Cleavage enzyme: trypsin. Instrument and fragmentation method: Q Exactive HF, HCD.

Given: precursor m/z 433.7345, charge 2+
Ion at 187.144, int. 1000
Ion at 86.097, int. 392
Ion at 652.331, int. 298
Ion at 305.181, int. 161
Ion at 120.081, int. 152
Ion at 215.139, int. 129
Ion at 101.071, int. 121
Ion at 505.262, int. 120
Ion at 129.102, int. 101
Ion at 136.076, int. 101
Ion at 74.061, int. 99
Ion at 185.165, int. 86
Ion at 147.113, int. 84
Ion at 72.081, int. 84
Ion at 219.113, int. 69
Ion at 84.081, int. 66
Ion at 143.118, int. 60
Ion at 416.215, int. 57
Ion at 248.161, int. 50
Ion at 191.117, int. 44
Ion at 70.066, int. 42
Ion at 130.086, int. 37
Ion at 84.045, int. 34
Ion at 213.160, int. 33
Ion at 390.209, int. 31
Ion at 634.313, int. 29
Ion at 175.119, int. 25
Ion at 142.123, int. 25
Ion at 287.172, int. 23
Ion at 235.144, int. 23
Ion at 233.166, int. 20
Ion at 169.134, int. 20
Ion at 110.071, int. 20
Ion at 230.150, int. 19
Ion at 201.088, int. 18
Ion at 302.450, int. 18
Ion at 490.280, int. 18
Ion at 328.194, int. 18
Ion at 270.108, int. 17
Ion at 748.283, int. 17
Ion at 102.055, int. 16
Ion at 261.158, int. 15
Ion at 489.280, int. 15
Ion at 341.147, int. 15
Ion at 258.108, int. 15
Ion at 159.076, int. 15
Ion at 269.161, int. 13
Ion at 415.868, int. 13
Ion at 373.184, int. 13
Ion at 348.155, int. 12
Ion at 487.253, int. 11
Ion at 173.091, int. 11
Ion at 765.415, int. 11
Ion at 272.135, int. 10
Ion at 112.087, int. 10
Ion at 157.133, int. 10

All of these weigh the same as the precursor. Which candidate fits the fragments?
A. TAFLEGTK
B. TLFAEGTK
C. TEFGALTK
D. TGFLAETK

Option B, TLFAEGTK. The number of matched b and y ions is 5 for A, 7 for B, 3 for C and 4 for D.

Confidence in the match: almost certain, 99%
Interpreted peaks:
m/z 74.061: a1
m/z 84.045: imm(E-H2O)
m/z 84.081: imm(K-NH3)
m/z 86.097: imm(L/I)
m/z 102.055: imm(E)
m/z 120.081: imm(F)
m/z 129.102: y1-H2O
m/z 130.086: y1-NH3
m/z 147.113: y1
m/z 159.076: int GT
m/z 173.091: int AE-CO
m/z 187.144: a2
m/z 191.117: int FA-CO
m/z 201.088: int AE
m/z 215.139: b2
m/z 219.113: int FA
m/z 230.150: y2-H2O
m/z 233.166: int LF-CO
m/z 248.161: y2
m/z 258.108: int AEG
m/z 261.158: int LF
m/z 287.172: y3-H2O
m/z 305.181: y3
m/z 348.155: int FAE
m/z 416.215: y4-H2O
m/z 487.253: y5-H2O
m/z 505.262: y5
m/z 652.331: y6
m/z 765.415: y7